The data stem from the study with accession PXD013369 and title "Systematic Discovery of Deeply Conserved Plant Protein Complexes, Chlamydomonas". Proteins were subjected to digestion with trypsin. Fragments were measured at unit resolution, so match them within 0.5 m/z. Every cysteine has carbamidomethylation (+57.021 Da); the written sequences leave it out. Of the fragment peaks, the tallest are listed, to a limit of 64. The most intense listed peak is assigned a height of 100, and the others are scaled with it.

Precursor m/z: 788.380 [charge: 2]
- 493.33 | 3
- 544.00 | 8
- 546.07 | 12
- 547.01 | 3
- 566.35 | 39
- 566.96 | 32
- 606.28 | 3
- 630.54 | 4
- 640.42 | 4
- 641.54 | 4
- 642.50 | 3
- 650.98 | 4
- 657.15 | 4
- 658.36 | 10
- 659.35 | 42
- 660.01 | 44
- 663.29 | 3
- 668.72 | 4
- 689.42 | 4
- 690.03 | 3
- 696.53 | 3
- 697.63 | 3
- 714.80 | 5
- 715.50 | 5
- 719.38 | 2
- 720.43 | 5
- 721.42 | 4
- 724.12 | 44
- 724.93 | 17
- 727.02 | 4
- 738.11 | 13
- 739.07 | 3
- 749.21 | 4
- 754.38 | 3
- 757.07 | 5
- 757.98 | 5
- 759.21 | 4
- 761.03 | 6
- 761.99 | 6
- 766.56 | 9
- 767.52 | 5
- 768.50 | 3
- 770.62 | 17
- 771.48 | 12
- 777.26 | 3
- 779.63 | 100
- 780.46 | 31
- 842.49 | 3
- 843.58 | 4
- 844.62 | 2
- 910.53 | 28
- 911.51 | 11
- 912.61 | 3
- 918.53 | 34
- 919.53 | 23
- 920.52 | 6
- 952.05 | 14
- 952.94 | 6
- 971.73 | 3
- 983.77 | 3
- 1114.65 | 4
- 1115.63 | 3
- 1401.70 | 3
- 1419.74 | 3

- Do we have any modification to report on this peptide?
  No, there is none to report.

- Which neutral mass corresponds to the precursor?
  1574.745 Da. Working: subtract the proton mass 1.00728 from the m/z, then multiply by 2.

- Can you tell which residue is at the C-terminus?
  Arginine [R].

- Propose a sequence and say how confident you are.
  EEGEGRPTGGLGGGFR
Probability correct: 99%

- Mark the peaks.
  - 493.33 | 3 [y5]
- 544.00 | 8 [n/a]
- 546.07 | 12 [n/a]
- 547.01 | 3 [n/a]
- 566.35 | 39 [y12++]
- 566.96 | 32 [n/a]
- 606.28 | 3 [y6]
- 630.54 | 4 [n/a]
- 640.42 | 4 [b6-H2O]
- 641.54 | 4 [n/a]
- 642.50 | 3 [n/a]
- 650.98 | 4 [n/a]
- 657.15 | 4 [n/a]
- 658.36 | 10 [b6]
- 659.35 | 42 [y14++]
- 660.01 | 44 [n/a]
- 663.29 | 3 [y7]
- 668.72 | 4 [n/a]
- 689.42 | 4 [n/a]
- 690.03 | 3 [n/a]
- 696.53 | 3 [n/a]
- 697.63 | 3 [n/a]
- 714.80 | 5 [n/a]
- 715.50 | 5 [n/a]
- 719.38 | 2 [n/a]
- 720.43 | 5 [y8]
- 721.42 | 4 [n/a]
- 724.12 | 44 [y15++]
- 724.93 | 17 [n/a]
- 727.02 | 4 [n/a]
- 738.11 | 13 [b7-NH3]
- 739.07 | 3 [b7-NH3 13C]
- 749.21 | 4 [n/a]
- 754.38 | 3 [n/a]
- 757.07 | 5 [n/a]
- 757.98 | 5 [n/a]
- 759.21 | 4 [n/a]
- 761.03 | 6 [n/a]
- 761.99 | 6 [n/a]
- 766.56 | 9 [n/a]
- 767.52 | 5 [n/a]
- 768.50 | 3 [n/a]
- 770.62 | 17 [n/a]
- 771.48 | 12 [n/a]
- 777.26 | 3 [n/a]
- 779.63 | 100 [prec-H2O++]
- 780.46 | 31 [n/a]
- 842.49 | 3 [n/a]
- 843.58 | 4 [n/a]
- 844.62 | 2 [n/a]
- 910.53 | 28 [n/a]
- 911.51 | 11 [n/a]
- 912.61 | 3 [n/a]
- 918.53 | 34 [y10]
- 919.53 | 23 [y10 13C]
- 920.52 | 6 [n/a]
- 952.05 | 14 [n/a]
- 952.94 | 6 [n/a]
- 971.73 | 3 [n/a]
- 983.77 | 3 [n/a]
- 1114.65 | 4 [y12-NH3]
- 1115.63 | 3 [y12-NH3 13C]
- 1401.70 | 3 [b15]
- 1419.74 | 3 [n/a]

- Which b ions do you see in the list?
  b6 and b15.

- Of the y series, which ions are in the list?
  y5, y6, y7, y8, y10, y12, y14 and y15.

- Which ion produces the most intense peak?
  The peak at m/z 779.63 is assigned to prec-H2O++, which represents the whole peptide after loss of water.